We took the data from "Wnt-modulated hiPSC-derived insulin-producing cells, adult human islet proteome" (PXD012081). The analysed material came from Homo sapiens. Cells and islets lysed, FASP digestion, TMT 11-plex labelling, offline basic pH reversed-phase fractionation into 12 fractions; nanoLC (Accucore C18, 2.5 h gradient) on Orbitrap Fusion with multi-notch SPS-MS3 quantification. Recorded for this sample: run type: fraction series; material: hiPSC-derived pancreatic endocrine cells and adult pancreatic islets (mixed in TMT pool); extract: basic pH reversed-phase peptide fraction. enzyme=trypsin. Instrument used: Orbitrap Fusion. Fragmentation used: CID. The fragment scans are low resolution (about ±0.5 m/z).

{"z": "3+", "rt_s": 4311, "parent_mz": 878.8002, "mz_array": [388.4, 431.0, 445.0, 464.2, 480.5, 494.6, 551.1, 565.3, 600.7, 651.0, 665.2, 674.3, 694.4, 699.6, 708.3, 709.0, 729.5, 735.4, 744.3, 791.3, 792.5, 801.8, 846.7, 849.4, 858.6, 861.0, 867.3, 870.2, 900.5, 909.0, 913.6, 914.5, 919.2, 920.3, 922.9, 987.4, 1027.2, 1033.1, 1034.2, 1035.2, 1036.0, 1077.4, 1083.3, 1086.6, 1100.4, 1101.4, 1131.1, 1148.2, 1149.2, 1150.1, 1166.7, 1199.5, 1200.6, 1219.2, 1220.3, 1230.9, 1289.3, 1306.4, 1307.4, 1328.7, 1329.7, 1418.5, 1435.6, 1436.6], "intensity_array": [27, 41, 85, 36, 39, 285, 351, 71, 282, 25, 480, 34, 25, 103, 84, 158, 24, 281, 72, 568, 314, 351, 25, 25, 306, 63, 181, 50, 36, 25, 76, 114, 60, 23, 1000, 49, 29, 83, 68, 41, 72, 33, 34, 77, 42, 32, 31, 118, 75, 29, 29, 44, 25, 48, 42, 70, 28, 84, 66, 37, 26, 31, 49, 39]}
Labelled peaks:
464.2	y3 +C(cam)ER
791.3	y6 +PET
919.2	y7 +Q
1033.1	y8 +N
1148.2	y9 +D
1219.2	y10 +A
1306.4	y11 +S
1435.6	y12 +E
445.0	b4^2+
987.4	b5 +V
494.6	b5^2+
551.1	b6^2+ +I
600.7	b7^2+ +V
1328.7	b8 +E
665.2	b8^2+
708.3	b9^2+ +S
801.8	b11^2+ +AD
858.6	b12^2+ +N
922.9	b13^2+ +Q
735.4	b10-NH3^2+ or b10-H2O^2+
920.3	y7 isotope
1034.2	y8 isotope
1149.2	y9 isotope
1220.3	y10 isotope
1307.4	y11 isotope
1329.7	b8 isotope
1436.6	y12 isotope
Sequence: (tmt)-K(tmt)TSLVIVESADNQPETC(cam)ER (99%)
Modifications: a TMT 6/10/11-plex tag on the N-terminus, a TMT 6/10/11-plex tag on K1 and carbamidomethylation on C17; Formula: C105[13C]8H190N28[15N]2O39S; Calculated monoisotopic mass: 2633.3736 Da; Intensity explained: 70%; Cleavages seen: 11 of 18; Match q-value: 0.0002; Protein match: Ankyrin-2 (ANK2, Q01484); Taxon: Homo sapiens